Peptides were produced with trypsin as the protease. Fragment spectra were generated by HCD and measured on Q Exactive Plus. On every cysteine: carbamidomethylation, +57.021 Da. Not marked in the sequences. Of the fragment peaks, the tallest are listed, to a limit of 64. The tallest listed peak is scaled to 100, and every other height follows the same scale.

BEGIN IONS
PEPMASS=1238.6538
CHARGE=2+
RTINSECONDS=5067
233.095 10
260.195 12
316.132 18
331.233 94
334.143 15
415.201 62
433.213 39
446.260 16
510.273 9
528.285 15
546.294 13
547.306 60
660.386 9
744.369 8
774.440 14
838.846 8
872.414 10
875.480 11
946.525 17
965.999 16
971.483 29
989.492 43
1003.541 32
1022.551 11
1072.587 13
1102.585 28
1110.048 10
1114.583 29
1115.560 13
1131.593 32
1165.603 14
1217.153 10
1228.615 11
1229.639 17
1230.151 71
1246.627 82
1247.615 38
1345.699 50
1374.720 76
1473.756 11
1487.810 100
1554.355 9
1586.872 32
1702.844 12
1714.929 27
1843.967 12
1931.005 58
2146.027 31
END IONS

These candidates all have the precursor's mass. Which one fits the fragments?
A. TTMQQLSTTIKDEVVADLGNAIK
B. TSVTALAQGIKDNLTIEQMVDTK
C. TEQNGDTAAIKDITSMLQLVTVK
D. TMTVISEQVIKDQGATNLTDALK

Option D. Ion types: b and y; matched: 4 for A, 1 for B, 1 for C and 29 for D.

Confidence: 99%
Assignments: y2 (260.20), y3 (331.23), y4 (446.26), y5 (547.31), y6 (660.39), y7 (774.44), y8 (875.48), y9 (946.53), y10 (1003.54), y11 (1131.59), y12 (1246.63), y13 (1374.72), y14 (1487.81), y15 (1586.87), y16 (1714.93), y17 (1843.97), y18 (1931.01), y18^2+ (966.00), y19^2+ (1022.55), b2 (233.10), b3 (334.14), b4 (433.21), b5 (546.29), b9 (989.49), b10 (1102.59), b12 (1345.70), b13 (1473.76), b16 (1702.84), b22^2+ (1165.60), y11-17 (1114.58), y12-18 (1228.62), b3-18 (316.13), b4-18 (415.20), b5-18 (528.29), b7-18 (744.37), b8-18 (872.41), b9-18 (971.48), parent-18^2+ (1229.64), parent-17^2+ (1230.15)